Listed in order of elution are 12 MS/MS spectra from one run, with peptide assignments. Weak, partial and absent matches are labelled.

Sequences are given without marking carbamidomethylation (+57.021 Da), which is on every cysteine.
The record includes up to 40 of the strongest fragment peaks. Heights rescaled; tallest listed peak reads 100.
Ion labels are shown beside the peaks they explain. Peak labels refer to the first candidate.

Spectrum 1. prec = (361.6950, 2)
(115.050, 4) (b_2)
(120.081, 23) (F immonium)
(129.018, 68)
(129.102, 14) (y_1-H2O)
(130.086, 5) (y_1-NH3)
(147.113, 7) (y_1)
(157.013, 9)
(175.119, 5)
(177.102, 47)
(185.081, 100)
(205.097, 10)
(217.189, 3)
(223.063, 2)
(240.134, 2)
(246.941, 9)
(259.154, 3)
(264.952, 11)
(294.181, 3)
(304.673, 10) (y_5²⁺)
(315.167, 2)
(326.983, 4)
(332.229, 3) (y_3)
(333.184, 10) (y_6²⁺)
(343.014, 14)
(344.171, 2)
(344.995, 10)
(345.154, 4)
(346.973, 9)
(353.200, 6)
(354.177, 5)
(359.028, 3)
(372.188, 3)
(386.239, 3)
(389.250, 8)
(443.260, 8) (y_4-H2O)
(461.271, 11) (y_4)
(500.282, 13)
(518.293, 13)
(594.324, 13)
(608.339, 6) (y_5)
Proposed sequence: GGFEGKK
Confidence in the match: fairly high, 90%
Precursor error: -0.6 ppm
Bonds covered: 5 of 6
Order not shown by the fragments: G5-K6

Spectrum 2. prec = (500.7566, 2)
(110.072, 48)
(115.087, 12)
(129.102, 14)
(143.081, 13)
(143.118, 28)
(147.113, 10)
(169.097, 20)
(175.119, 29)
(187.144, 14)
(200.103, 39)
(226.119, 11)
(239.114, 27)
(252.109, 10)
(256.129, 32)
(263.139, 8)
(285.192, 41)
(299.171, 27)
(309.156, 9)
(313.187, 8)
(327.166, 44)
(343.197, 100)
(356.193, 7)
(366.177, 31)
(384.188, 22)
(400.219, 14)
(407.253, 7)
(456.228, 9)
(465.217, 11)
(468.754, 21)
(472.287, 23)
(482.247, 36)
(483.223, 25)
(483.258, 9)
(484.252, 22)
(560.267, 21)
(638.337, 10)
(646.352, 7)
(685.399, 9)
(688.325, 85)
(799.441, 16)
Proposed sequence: no confident match

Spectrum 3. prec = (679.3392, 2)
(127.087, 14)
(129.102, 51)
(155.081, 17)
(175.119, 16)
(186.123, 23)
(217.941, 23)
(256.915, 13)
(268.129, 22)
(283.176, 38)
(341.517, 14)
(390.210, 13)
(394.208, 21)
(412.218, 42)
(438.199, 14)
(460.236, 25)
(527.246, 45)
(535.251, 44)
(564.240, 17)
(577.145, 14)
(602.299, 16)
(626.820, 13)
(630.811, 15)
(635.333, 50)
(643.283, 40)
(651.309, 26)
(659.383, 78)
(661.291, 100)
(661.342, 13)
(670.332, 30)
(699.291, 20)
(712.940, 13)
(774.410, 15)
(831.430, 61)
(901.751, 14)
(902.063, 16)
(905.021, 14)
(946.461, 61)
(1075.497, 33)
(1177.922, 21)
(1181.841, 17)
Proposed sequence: unassigned

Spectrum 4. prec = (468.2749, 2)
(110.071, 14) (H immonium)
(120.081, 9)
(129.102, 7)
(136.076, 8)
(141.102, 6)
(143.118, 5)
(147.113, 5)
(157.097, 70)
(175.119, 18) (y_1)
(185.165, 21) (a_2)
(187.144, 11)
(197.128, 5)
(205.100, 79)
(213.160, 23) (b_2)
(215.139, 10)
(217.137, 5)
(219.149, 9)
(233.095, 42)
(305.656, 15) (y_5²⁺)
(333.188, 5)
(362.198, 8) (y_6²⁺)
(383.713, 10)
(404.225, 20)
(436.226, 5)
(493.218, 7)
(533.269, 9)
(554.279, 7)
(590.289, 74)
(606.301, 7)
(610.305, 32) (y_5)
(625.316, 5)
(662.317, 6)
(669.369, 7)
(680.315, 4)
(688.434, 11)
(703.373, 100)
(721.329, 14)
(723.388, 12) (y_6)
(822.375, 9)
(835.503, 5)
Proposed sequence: LVLPNSHR
Confidence in the match: very low, 30%

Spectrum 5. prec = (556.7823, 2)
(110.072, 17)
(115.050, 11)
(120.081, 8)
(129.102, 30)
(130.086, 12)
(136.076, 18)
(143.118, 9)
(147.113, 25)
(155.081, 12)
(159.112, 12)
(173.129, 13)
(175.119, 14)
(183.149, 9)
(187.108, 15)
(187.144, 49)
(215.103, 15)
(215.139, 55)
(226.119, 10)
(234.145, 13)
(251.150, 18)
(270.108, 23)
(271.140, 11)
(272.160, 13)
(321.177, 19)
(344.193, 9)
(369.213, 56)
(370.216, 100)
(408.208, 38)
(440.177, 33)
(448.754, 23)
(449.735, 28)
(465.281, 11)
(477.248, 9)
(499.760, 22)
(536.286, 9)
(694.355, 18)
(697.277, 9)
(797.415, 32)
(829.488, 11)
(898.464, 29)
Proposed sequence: no peptide assigned

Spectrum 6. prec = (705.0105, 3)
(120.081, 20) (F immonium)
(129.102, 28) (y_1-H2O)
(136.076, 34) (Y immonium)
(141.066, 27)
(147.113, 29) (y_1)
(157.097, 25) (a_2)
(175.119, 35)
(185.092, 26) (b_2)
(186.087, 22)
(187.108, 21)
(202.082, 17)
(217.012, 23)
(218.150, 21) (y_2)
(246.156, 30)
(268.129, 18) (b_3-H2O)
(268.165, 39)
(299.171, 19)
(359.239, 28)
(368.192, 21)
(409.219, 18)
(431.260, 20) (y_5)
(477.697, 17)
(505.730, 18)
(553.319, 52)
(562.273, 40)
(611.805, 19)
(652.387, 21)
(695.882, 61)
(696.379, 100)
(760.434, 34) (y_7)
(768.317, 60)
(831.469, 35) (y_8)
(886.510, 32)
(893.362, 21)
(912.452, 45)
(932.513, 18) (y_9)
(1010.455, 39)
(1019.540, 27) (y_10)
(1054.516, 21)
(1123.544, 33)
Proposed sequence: SPTFYNGPTESTASK(gg)AAAAK
Confidence in the match: fairly high, 90%
Precursor error: -1.3 ppm
Bonds covered: 8 of 19
Order not shown by the fragments: S1-P2, T3-E10, S14-K15

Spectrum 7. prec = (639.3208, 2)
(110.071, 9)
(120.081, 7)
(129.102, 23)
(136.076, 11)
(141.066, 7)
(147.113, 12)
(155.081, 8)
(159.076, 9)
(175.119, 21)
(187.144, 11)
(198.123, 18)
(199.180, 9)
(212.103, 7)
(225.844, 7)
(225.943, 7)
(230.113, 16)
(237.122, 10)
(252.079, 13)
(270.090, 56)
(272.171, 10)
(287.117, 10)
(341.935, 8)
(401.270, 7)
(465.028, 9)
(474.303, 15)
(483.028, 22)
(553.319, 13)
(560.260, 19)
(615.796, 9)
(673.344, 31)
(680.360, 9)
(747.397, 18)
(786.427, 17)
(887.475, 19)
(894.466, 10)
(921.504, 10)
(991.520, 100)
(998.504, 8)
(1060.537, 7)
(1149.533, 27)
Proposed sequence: not identified

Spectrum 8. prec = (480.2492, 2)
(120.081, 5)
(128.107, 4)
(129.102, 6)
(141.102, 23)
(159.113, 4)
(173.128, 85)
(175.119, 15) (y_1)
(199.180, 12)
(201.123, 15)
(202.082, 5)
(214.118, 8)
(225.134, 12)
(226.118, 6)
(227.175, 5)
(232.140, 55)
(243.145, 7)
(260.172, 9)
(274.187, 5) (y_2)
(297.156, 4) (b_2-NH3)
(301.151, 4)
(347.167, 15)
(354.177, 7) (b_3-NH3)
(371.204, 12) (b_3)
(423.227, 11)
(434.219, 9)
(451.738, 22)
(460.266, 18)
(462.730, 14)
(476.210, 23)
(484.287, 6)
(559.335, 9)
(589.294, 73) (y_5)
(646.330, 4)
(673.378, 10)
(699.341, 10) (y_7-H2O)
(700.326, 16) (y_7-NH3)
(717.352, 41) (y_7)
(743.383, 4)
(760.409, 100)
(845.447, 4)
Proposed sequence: K(gg)AGGEEVR
Confidence in the match: very low, 20%
Not ruled out: AK(gg)GGEEVR (very low, 5%)
Two adjacent residues could be the other way round.
Probably co-isolated: SISNVWVR, 2+, precursor 480.77. Ions: b_2 201.123, y_3 460.266, y_4 559.335, y_5 673.378, y_6 760.409

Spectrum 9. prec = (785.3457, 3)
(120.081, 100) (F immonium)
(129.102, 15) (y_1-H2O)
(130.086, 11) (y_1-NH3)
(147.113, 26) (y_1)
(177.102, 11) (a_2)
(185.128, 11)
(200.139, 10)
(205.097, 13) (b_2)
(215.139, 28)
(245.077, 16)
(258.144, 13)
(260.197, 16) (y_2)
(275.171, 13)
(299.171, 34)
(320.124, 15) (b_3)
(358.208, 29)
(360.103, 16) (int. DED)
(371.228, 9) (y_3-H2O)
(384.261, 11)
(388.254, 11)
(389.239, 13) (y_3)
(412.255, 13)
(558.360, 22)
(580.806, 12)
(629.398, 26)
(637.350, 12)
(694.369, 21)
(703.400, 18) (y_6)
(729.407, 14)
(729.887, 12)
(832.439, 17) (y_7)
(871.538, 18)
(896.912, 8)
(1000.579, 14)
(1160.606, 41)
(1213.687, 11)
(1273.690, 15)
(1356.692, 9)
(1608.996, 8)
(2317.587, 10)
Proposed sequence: FGDEDLDDEDEK(gg)ESQVEIK
Confidence in the match: fairly high, 90%
Precursor error: +3.0 ppm
Bonds covered: 7 of 18
Order not shown by the fragments: F1-G2, E4-K12, S14-V16

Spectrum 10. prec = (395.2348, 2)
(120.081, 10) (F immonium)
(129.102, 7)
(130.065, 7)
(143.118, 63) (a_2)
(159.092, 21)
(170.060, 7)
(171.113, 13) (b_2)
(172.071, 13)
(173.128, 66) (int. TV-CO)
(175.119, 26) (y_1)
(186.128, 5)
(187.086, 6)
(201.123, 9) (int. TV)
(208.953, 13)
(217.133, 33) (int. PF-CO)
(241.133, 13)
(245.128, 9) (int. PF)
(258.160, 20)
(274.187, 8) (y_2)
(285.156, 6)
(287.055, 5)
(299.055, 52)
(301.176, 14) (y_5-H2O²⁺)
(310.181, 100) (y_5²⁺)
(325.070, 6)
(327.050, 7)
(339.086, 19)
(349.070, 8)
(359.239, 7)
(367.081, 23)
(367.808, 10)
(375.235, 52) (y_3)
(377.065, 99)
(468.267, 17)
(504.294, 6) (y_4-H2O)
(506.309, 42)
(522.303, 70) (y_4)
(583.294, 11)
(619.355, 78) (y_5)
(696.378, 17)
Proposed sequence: GLPFTVR
Confidence in the match: fairly high, 90%
Precursor error: +0.7 ppm
Bonds covered: 5 of 6
Order not shown by the fragments: G1-L2

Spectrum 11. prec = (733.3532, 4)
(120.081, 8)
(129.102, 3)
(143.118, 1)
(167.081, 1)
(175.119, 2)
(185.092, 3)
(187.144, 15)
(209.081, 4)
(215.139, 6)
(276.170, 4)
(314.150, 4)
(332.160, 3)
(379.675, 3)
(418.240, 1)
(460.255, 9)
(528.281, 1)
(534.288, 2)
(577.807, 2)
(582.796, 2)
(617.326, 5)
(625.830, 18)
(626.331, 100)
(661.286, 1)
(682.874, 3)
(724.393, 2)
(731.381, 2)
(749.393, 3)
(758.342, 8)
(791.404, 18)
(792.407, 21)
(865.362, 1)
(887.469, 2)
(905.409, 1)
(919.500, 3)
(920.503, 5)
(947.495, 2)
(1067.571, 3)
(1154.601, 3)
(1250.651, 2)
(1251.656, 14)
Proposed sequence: not identified

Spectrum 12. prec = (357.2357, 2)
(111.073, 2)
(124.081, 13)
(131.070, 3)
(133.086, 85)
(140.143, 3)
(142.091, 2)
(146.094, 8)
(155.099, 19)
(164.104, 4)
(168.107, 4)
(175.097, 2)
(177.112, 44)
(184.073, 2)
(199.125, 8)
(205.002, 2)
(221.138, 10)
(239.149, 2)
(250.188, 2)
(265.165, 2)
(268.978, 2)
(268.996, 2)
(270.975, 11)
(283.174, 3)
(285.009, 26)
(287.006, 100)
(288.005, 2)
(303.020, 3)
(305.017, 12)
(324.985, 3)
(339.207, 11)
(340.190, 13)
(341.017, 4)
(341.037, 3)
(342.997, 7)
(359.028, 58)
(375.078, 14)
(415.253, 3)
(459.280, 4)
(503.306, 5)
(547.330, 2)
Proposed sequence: no peptide assigned

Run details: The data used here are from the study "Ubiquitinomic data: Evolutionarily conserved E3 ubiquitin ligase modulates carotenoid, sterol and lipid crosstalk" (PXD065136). Source species: Phaffia rhodozyma. Protein digestion was performed with trypsin. Acquisition: HCD on Q Exactive HF-X.